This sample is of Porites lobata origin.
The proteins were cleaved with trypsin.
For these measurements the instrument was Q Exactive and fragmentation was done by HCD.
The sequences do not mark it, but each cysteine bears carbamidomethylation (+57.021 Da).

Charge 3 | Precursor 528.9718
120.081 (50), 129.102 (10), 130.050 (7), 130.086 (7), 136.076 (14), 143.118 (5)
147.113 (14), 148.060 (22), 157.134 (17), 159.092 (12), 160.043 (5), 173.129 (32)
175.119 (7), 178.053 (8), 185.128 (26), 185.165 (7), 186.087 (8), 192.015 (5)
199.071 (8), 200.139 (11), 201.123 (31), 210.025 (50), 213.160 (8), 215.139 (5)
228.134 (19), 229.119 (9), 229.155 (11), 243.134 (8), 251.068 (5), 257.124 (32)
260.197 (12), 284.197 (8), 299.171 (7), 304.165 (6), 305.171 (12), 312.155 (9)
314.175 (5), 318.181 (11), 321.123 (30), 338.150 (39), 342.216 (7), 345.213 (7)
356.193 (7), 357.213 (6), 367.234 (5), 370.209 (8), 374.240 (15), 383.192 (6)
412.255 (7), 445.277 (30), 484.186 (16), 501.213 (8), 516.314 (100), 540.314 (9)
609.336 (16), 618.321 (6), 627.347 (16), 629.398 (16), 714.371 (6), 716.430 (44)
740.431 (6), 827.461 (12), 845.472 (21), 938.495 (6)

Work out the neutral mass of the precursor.
1583.894 Da, i.e. (m/z − 1.00728) × 3.

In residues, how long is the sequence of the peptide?
It contains 15 residues.

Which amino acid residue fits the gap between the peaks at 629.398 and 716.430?
gap=87.032; residue=serine (S); residue mass=87.032

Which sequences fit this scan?
LAVQQSLESIAANIK
Confidence: confident, 99%

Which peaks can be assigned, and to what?
129.102,y1-H2O
130.086,y1-NH3
147.113,y1
157.134,a2
185.128,b2
257.124,internal AAN
260.197,y2
284.197,b3
299.171,internal AVQ
356.193,internal VQQ
357.213,y3-NH3
370.209,internal IAAN
374.240,y3
412.255,b4
445.277,y4
516.314,y5
540.314,b5
609.336,b6-H2O
627.347,b6
629.398,y6
716.430,y7
740.431,b7
827.461,y8-H2O
845.472,y8
938.495,b9-H2O

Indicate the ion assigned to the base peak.
Ion: y5. m/z: 516.314. Corresponds to the last 5 residues (AANIK), charge 1+.

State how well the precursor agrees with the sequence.
Calculation gives m/z 528.9700, hence an error of +3.3 ppm.

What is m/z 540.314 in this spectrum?
m/z: 540.314 | Ion: b5 | Description: the first 5 residues (LAVQQ), charge 1+

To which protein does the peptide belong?
Aminopeptidase (PLOB_00050145, A0ABN8Q1J9), residues 980 to 994.